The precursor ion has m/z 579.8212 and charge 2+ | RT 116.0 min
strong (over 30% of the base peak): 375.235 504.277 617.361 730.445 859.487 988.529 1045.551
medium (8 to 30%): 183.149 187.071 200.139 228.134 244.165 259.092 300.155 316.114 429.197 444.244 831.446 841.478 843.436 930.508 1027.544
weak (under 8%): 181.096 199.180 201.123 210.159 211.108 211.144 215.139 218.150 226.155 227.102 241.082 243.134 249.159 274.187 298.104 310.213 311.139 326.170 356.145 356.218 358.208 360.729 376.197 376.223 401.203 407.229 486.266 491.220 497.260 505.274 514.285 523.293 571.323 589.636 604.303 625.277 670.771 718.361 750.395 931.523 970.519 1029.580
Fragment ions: y2 +VR (274.187), y3 +T (375.235), y4 +E (504.277), y5 +L (617.361), y6 +L (730.445), y7 +E (859.487), y8 +E (988.529), y9 +G (1045.551), b3 +LGE (300.155), b4 +E (429.197), y3-NH3 (358.208), y4-H2O (486.266), y7-H2O (841.478), y8-H2O (970.519), y9-H2O (1027.544), a4 (401.203), int(GE) (187.071), int(TV) (201.123), int(EL-CO) (215.139), int(EE-H2O) (241.082), int(EL) (243.134), int(EE) (259.092), int(GEE-H2O) (298.104), int(GEE) (316.114), int(ELL) (356.218)
Best match: LGEELLETVR
Assignment confidence: very strong
Modifications: none | Molecular formula: C50H87N13O18 | Theoretical neutral mass: 1157.6292 Da | Precursor error: -1.2 ppm | Bonds covered: 8 of 9 | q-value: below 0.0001 | Protein: CBS domain-containing protein (CT1051, Q8KDJ9) | Residues whose order the peaks leave open: V9-R10

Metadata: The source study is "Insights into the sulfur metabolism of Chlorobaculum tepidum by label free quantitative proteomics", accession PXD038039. The biological source of the sample is Chlorobaculum tepidum TLS. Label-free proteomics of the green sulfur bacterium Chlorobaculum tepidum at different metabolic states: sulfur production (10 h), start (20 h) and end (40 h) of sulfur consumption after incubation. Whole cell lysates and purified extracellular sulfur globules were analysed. Sample details: material: whole cell lysate; time: 40 hours post incubation. Protease for the digest: trypsin. MS2 fragmentation method: HCD.